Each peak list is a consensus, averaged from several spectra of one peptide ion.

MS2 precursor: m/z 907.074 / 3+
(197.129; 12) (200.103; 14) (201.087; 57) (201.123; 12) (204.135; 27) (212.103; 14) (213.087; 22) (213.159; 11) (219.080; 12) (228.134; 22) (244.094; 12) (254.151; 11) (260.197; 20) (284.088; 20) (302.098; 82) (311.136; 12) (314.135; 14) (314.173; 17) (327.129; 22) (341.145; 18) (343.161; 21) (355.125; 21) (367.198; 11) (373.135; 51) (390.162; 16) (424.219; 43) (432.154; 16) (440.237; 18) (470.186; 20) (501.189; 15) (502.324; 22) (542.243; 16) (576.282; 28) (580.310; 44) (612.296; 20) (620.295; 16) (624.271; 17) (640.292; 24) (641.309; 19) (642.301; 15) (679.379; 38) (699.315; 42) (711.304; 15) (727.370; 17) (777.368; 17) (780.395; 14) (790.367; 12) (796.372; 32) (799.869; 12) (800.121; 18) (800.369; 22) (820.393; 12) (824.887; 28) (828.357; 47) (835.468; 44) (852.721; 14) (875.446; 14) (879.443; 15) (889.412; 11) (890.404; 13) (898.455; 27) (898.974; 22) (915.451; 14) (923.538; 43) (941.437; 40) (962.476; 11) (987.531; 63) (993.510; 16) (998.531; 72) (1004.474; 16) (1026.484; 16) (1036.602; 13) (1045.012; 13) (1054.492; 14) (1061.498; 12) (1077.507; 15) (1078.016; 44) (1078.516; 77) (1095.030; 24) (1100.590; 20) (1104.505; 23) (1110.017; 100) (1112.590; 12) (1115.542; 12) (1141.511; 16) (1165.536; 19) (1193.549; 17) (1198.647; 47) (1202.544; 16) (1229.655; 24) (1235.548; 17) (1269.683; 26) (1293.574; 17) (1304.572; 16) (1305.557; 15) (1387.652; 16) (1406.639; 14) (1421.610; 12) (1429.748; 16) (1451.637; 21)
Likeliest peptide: GDEAQPNEEGLKFYDDM(ox)FDELLK
Probability correct: 0.99
Could also be: none in contention
Calculated mass: 2718.2007 Da
Protein: 6-phospho-beta-glucosidase BglA (bglA, Q46829)
Protein positions: 101-123
Taxon: Escherichia coli
Matched peaks: 260.197 (y2), 284.088 (b3-H2O), 302.098 (b3), 341.145 (PNE internal), 355.125 (b4-H2O), 373.135 (b4), 470.186 (PNEE internal), 501.189 (b5), 502.324 (y4), 640.292 (PNEEGL internal), 699.315 (b13-H2O++), 790.367 (y12++), 962.476 (y8-CH4SO), 1004.474 (y16++), 1026.484 (y8), 1061.498 (y17++), 1077.507 (y9-CH4SO), 1078.016 (y18-CH4SO++), 1078.516 (y18-CH4SO++ 13C), 1110.017 (y18++), 1141.511 (y9), 1165.536 (y19-NH3++), 1304.572 (y10), 1305.557 (y10 13C), 1387.652 (y11-CH4SO), 1451.637 (y11)

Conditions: Organism of origin: Escherichia coli. Peptides were fragmented with HCD.